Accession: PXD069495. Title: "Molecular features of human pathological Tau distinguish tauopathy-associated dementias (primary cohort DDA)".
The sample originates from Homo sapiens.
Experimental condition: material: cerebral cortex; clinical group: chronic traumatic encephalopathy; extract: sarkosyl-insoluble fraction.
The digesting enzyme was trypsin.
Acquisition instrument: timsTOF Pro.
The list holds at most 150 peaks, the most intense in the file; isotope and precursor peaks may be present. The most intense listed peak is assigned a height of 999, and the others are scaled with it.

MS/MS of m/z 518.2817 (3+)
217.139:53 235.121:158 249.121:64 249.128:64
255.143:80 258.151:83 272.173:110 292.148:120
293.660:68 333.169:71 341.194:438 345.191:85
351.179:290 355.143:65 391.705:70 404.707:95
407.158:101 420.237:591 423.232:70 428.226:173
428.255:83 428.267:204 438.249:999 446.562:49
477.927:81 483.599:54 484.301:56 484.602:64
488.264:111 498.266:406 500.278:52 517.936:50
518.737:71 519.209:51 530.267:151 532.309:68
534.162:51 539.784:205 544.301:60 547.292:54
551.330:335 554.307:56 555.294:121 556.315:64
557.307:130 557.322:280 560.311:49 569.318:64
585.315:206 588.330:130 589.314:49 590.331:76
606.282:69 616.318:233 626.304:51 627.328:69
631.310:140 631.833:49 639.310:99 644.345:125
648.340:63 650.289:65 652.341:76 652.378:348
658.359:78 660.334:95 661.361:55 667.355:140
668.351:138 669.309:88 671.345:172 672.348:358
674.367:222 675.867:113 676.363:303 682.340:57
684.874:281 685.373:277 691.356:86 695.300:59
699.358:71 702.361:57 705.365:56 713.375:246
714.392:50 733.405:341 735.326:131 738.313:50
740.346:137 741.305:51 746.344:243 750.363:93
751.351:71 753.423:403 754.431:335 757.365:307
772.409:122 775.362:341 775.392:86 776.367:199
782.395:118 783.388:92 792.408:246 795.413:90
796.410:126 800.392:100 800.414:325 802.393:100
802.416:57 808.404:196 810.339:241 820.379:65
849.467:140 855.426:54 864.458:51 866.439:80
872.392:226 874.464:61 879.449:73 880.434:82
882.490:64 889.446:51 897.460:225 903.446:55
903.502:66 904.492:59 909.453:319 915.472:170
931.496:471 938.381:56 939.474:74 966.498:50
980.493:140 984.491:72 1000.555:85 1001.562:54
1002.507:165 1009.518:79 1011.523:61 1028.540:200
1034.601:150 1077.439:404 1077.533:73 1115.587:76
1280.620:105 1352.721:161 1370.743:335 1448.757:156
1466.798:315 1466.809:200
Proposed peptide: SPSRPFQTTIPHGK (99%)
Modifications: none
Molecular formula: C69H109N21O20
Calculated mass: 1551.8158 Da
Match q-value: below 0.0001
Species: Homo sapiens
Neutral mass: 1551.823 Da
Peak assignments:
341.194  y3
391.705  b7-H2O++
420.237  y4-H2O
428.226  b4
438.249  y4
488.264  int SRPF
551.330  y5
554.307  y10-H2O++
585.315  int PSRPF
652.378  y6
672.348  b6
675.867  y12-H2O++
676.363  y12-NH3++
684.874  y12++
685.373  y12++ iso1
713.375  int PSRPFQ
733.405  y13++
753.423  y7
754.431  y7 iso1
772.409  a7
782.395  b7-H2O
783.388  b7-NH3
800.414  b7
864.458  y8-NH3
984.491  b9-H2O
1002.507  b9
1011.523  y9-NH3
1028.540  y9
1115.587  b10
1448.757  y13-NH3